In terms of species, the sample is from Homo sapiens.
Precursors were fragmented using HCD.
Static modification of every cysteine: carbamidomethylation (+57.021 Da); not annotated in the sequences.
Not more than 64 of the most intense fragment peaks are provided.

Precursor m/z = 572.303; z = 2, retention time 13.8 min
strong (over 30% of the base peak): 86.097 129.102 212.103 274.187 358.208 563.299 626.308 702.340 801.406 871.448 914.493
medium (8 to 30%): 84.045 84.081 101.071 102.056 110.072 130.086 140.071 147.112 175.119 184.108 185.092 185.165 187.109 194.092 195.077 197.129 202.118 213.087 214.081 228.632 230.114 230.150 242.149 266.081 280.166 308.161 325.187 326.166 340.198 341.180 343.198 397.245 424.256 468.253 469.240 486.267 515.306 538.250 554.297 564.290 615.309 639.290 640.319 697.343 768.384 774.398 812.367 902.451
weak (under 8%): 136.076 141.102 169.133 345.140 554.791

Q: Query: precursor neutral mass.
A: That works out to 1142.591 Da: (m/z − 1.00728) × 2.

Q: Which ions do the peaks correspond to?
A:
| m/z | ion |
|---|---|
| 84.045 | immonium E-H2O |
| 84.081 | immonium K-NH3 |
| 86.097 | immonium L/I |
| 101.071 | a1 |
| 102.056 | immonium E |
| 129.102 | y1-H2O |
| 130.086 | y1-NH3 |
| 147.112 | y1 |
| 187.109 | int VS |
| 202.118 | a2 |
| 212.103 | b2-H2O |
| 213.087 | b2-NH3 |
| 230.114 | b2 |
| 308.161 | y5++ |
| 325.187 | b3-H2O |
| 326.166 | b3-NH3 |
| 340.198 | y3-H2O |
| 341.180 | y3-NH3 |
| 343.198 | b3 |
| 345.140 | int SEQ |
| 358.208 | y3 |
| 424.256 | b4-H2O |
| 468.253 | y4-H2O |
| 469.240 | y4-NH3 |
| 486.267 | y4 |
| 563.299 | precursor-H2O++ |
| 615.309 | y5 |
| 702.340 | y6 |
| 768.384 | b7-H2O |
| 801.406 | y7 |
| 914.493 | y8 |

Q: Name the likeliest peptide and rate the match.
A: QTLVSEQPNK
Match confidence: 99%

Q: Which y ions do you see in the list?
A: y1, y3, y4, y5, y6, y7 and y8.